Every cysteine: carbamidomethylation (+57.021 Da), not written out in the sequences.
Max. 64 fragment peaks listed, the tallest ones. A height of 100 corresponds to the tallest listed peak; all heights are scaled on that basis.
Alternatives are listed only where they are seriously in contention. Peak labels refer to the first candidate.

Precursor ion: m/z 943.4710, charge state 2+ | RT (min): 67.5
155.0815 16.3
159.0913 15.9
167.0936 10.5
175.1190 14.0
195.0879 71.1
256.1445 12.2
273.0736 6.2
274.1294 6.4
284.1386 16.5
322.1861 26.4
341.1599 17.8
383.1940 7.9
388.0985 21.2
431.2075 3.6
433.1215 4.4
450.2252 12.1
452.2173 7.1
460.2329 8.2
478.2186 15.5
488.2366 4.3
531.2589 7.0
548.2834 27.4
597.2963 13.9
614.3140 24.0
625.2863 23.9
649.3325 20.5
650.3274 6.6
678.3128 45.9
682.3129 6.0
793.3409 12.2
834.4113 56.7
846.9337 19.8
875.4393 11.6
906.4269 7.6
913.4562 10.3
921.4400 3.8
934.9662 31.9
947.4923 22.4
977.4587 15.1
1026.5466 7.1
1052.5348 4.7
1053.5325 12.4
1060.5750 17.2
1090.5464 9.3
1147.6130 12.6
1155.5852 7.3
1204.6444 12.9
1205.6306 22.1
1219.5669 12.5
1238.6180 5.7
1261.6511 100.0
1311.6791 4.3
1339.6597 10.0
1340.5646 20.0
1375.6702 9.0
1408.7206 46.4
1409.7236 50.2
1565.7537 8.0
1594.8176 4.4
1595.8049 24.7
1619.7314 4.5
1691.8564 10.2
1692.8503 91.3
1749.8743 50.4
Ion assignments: y12 at 1261.6511; b2 at 195.0879; y7 at 834.4113; y13 isotope at 1409.7236; y13 at 1408.7206; precursor-NH3++ at 934.9662; y4 at 548.2834; y2 at 322.1861; b5 at 625.2863; y8 at 947.4923; y5 at 649.3325; int. GPW at 341.1599; y9 at 1060.5750; int. PW at 284.1386; int. GP at 155.0815; Imm-W at 159.0913; b4 at 478.2186; y1 at 175.1190; a5 at 597.2963; y11 at 1204.6444; y10 at 1147.6130; int. PW-CO at 256.1445; a4 at 450.2252; a2 at 167.0936; y15 at 1691.8564; y4-NH3 at 531.2589; b3-H2O at 274.1294; b6 at 682.3129; b10 at 1052.5348; y14 at 1594.8176; b9-H2O at 921.4400; int. PWF at 431.2075
Interpretation: HGPWFGGSLLGQTPEFR
Certainty: 0.99
Mods: none; Formula: C88H124N24O23; Mass error: +0.2 ppm; Matched intensity: 58%; Cleavages seen: 13 of 16; Source protein: Actin-related protein 3 (SMACR_02441, A0A8S8ZND9); Location: 394-410; Taxon: Sordaria macrospora; Order not shown by the fragments: H1-G2, G11-Q12, P14-E15

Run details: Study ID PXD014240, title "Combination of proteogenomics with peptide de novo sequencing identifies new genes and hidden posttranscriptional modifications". The sample under study is from Sordaria macrospora. Sample conditions: strain: R19027 (wild type); genotype: wild type; genome: PRJNA391581; material: mycelium; time: 7 days; medium: BMM liquid medium; method: trypsin digestion, pH 8. Digestion was done with trypsin.